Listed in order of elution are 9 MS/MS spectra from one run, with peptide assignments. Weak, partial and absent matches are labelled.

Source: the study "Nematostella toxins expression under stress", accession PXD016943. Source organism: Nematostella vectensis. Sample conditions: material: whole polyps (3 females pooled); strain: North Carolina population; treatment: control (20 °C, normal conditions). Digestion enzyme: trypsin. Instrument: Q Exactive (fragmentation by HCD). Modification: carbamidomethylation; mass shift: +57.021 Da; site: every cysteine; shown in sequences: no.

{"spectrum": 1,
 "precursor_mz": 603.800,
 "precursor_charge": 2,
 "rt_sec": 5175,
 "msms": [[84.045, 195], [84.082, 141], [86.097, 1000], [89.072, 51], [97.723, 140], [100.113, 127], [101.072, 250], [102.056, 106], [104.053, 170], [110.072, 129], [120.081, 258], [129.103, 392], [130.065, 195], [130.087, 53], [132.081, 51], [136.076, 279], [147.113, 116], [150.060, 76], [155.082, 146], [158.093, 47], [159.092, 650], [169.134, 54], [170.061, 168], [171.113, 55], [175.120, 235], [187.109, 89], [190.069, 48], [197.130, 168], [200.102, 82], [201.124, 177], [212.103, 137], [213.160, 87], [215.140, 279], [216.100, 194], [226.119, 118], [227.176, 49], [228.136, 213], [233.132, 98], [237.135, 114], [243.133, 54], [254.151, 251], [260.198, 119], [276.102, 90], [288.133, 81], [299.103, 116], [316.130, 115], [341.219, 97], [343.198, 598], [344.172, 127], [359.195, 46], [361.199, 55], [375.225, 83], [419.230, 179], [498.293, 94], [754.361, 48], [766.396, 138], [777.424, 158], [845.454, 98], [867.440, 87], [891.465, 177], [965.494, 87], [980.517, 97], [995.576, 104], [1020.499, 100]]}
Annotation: 260.198 y2 +KL | 375.225 y3 +D | 777.424 y7 | 891.465 y8 +N | 1020.499 y9 +E | 316.130 b2 +WE | 288.133 a2 | 343.198 internal-VDK | 84.045 imm(E-H2O) | 84.082 imm(K-NH3) | 86.097 imm(L/I) | 102.056 imm(E) | 104.053 imm(M) | 159.092 imm(W)
Call: WENAMTVDKL
Confidence: medium, 80%
Also possible: none

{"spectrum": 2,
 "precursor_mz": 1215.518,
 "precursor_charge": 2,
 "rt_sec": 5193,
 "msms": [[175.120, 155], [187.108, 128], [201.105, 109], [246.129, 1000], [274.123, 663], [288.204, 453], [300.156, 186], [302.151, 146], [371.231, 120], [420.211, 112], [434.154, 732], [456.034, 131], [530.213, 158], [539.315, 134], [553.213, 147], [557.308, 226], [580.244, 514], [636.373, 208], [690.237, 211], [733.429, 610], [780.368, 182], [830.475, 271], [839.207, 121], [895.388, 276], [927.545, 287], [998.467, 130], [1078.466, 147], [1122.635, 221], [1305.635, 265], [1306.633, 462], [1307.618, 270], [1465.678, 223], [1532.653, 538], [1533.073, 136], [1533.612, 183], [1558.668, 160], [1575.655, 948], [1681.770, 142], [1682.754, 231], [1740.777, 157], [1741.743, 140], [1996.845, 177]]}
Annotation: 420.211 y4 | 580.244 y5 +C | 780.368 y7 +TV | 895.388 y8 +D | 1305.635 y12 | 1465.678 y13 +C | 1681.770 y15 +SE | 274.123 b2 +CI | 434.154 b3 +C | 1078.466 y10-NH3 | 246.129 a2 | 530.213 internal-PSESE | 1306.633 y12 iso1
Call: CICPSESECPLTVDTVCGTDK as its M+2 isotope
Confidence: fairly high, 90%
Also possible: none

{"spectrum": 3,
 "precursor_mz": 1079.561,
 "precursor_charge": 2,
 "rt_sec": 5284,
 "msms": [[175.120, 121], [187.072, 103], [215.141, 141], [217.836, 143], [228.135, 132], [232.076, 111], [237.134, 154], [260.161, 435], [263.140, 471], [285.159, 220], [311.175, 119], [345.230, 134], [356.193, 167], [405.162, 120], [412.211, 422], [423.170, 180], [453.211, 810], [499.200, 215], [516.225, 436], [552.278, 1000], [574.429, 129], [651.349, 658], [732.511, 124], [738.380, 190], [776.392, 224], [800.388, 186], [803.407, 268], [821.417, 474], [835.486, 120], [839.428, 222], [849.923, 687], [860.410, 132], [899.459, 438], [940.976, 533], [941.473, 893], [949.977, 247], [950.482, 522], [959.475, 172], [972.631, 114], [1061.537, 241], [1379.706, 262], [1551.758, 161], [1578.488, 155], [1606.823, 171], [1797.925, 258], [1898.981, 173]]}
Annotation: 260.161 y2 +IQ | 1606.823 y15 | 453.211 b4 | 552.278 b5 +V | 651.349 b6 +V | 738.380 b7 +S | 839.428 b8 +T | 1551.758 b15 | 776.392 b15^2+ | 849.923 b16^2+ +F | 1797.925 b17 +V | 899.459 b17^2+ | 1898.981 b18 +T | 949.977 b18^2+ | 821.417 b8-H2O | 940.976 b18-H2O^2+ | 941.473 b18-NH3^2+ | 187.072 internal-DA | 215.141 internal-TI | 237.134 internal-VH | 950.482 b18^2+ iso1
Call: SEVHVVSTPTKDAAEFVTIQ
Confidence: fairly high, 90%
Also possible: none

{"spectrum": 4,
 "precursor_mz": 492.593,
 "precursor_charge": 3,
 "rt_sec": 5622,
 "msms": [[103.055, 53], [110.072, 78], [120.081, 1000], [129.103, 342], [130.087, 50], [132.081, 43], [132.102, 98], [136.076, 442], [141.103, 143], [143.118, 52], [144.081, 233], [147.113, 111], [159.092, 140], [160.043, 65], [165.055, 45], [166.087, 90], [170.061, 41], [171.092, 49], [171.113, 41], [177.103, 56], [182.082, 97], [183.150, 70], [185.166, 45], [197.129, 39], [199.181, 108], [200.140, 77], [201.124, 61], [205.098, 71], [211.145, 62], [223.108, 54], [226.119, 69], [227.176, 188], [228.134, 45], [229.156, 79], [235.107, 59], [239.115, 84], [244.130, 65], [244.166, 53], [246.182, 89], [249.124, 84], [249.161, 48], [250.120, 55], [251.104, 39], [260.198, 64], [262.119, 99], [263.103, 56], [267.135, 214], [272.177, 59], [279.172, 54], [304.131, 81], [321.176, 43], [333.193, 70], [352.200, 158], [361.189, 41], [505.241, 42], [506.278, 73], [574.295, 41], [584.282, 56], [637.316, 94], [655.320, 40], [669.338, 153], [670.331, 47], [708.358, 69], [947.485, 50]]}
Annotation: 132.102 y1 +I | 260.198 y2 +K | 637.316 y5 +DFD | 708.358 y6 +A | 239.115 b2 +TH | 352.200 b3 +L | 506.278 b5 +PG | 669.338 b6 +Y | 110.072 imm(H) | 120.081 imm(F) | 136.076 imm(Y)
Call: THLPGYVADFDKI
Confidence: high, 99%
Also possible: none

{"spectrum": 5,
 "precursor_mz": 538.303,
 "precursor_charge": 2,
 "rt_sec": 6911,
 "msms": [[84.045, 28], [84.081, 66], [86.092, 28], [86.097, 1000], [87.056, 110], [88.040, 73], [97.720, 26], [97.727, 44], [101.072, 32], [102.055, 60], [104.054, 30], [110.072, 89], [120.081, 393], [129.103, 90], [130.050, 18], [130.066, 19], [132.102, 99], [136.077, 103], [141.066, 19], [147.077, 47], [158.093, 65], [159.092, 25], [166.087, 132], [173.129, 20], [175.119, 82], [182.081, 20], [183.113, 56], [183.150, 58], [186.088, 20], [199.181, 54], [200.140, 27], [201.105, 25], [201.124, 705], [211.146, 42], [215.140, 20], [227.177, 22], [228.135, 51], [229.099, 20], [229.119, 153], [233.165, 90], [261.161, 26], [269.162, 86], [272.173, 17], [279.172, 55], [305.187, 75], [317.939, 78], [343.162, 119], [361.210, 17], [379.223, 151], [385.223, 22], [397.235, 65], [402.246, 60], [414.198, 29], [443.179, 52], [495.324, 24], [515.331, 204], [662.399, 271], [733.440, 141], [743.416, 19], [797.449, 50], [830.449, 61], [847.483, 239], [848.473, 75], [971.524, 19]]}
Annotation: 175.119 y1 +R | 402.246 y3 +NI | 515.331 y4 +L | 662.399 y5 +F | 733.440 y6 +A | 847.483 y7 +N | 229.119 b2 +DL | 343.162 b3 +N | 414.198 b4 +A | 158.093 y1-NH3 | 385.223 y3-NH3 | 830.449 y7-NH3 | 88.040 a1 | 201.124 a2 | 186.088 internal-NA | 200.140 internal-LN-CO | 228.135 internal-LN | 233.165 internal-FL-CO | 261.161 internal-FL | 86.097 imm(L/I) | 87.056 imm(N) | 120.081 imm(F)
Call: DLNAFLNIR
Confidence: high, 99%
Also possible: none

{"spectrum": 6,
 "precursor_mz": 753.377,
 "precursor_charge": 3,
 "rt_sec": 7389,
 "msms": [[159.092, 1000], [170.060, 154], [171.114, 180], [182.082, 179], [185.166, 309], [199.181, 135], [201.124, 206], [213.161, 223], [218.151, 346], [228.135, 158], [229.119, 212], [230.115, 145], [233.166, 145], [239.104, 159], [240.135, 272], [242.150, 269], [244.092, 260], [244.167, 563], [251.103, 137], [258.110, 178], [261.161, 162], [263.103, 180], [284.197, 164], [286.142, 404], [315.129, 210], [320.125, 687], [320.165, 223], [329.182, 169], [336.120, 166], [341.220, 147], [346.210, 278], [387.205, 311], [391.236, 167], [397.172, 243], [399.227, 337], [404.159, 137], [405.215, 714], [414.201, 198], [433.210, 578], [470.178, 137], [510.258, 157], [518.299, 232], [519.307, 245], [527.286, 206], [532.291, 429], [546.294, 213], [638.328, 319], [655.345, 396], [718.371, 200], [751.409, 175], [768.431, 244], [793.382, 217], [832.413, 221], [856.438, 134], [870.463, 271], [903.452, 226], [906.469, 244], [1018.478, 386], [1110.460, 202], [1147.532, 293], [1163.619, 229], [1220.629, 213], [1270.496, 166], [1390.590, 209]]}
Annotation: 218.151 y2 +AK | 346.210 y3 +Q | 532.291 y4 +W | 718.371 y5 +W | 832.413 y6 +N | 903.452 y7 +A | 1018.478 y8 +D | 1147.532 y9 +E | 315.129 b3 +QGE | 414.201 b4 +V | 527.286 b5 +L | 655.345 b6 +Q | 768.431 b7 +I | 201.124 y2-NH3 | 329.182 y3-NH3 | 397.172 b4-NH3 | 510.258 b5-NH3 | 751.409 b7-NH3 | 286.142 internal-GEV | 341.220 internal-VLQ | 399.227 internal-GEVL | 159.092 imm(W)
Call: QGEVLQIVDQEDANWWQAK as its M+1 isotope
Confidence: high, 99%
Also possible: none

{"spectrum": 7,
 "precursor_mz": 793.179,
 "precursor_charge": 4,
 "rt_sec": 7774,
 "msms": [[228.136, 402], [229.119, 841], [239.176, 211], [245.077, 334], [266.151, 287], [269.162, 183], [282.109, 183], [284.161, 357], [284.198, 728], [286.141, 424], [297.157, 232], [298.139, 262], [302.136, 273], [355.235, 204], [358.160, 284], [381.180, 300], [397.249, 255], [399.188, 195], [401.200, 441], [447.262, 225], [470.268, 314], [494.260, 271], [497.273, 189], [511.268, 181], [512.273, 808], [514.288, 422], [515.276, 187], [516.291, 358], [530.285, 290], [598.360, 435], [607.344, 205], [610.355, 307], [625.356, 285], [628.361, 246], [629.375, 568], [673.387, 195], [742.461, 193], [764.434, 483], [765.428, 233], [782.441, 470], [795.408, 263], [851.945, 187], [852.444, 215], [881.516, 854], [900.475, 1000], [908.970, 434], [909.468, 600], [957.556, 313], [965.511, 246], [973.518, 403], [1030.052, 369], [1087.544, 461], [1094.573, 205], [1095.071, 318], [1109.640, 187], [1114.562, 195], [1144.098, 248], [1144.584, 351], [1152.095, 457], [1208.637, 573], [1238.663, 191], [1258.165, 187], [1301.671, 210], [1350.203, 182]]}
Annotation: 973.518 y16^2+ | 1030.052 y17^2+ +L | 1094.573 y18^2+ +E | 1152.095 y19^2+ +D | 1208.637 y20^2+ +L | 1258.165 y21^2+ +V | 1301.671 y22^2+ +S | 1350.203 y23^2+ +P | 900.475 y23^3+ | 284.198 b3 +LAV | 355.235 b4 +A | 470.268 b5 +D | 881.516 y7-NH3 | 266.151 internal-PSV-H2O | 284.161 internal-PSV | 286.141 internal-VAD | 358.160 internal-LDE | 399.188 internal-DPSV | 512.273 internal-PSVLD | 1095.071 y18^2+ iso1
Call: LAVADPSVLDELSLDEEMKNTLLNNIRR as its M+1 isotope
Confidence: fairly high, 90%
Also possible: none

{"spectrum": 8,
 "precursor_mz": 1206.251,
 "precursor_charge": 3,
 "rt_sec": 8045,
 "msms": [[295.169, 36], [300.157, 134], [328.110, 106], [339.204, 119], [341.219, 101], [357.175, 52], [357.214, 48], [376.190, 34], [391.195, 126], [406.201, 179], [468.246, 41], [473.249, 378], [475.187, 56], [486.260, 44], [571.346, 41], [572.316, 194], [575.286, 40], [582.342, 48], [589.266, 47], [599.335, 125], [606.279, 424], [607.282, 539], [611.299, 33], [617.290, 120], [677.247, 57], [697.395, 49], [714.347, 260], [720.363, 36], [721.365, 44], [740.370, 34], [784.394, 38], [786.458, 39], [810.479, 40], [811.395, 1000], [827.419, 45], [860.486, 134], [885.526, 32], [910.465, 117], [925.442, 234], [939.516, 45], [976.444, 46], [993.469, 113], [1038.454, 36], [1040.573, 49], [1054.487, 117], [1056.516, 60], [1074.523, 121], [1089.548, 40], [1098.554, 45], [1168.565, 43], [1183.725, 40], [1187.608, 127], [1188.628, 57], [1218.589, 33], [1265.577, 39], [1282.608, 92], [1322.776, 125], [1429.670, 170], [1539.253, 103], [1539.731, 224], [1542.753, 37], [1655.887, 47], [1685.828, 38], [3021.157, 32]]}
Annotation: 617.290 y5 | 714.347 y6 +P | 811.395 y7 +P | 406.201 y7^2+ | 925.442 y8 +N | 1054.487 y9 +E | 1282.608 y11 +DL | 1429.670 y12 +F | 1542.753 y13 +L | 391.195 b3 +NIY | 910.465 b7 | 1098.554 b9 +TS | 575.286 y10-H2O^2+ | 1265.577 y11-NH3 | 1539.731 b27-H2O^2+ | 376.190 internal-LFD | 677.247 internal-PEDGYD
Call: NIYKDYITSPEDGYDVSLLFDLENPPPESER as its M+1 isotope
Confidence: fairly high, 90%
Also possible: none

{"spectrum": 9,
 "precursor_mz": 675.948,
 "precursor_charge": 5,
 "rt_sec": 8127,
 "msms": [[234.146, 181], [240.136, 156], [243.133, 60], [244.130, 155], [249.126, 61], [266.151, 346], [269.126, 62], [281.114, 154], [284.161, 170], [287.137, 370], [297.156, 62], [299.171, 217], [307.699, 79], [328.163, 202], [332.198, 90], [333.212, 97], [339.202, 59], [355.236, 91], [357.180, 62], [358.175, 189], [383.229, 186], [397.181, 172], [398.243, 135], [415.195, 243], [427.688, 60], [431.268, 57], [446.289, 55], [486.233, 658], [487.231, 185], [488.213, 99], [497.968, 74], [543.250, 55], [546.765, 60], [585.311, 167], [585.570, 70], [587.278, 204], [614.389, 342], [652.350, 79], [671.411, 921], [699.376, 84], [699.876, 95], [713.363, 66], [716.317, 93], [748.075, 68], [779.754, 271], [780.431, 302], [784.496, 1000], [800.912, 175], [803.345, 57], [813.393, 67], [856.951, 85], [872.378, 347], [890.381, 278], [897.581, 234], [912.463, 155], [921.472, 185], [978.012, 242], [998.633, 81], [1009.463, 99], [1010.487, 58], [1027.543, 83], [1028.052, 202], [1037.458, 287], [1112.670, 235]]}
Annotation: 699.376 y10^2+ | 856.951 y13^2+ +LSD | 921.472 y14^2+ +E | 978.012 y15^2+ +L | 652.350 y15^3+ | 1027.543 y16^2+ +V | 779.754 y19^3+ +PSV | 488.213 b4 | 587.278 b5 +V | 716.317 b6 +E | 803.345 b7 +S | 890.381 b8 +S | 1037.458 b9 +F | 912.463 y14-H2O^2+ | 872.378 b8-H2O | 1009.463 a9 | 266.151 internal-PSV-H2O | 284.161 internal-PSV | 383.229 internal-PSVV | 699.876 y10^2+ iso1 | 1028.052 y16^2+ iso1
Call: DRTDVESSFPSVVLELSDHEIKEWFRPR as its M+2 isotope
Confidence: fairly high, 90%
Also possible: none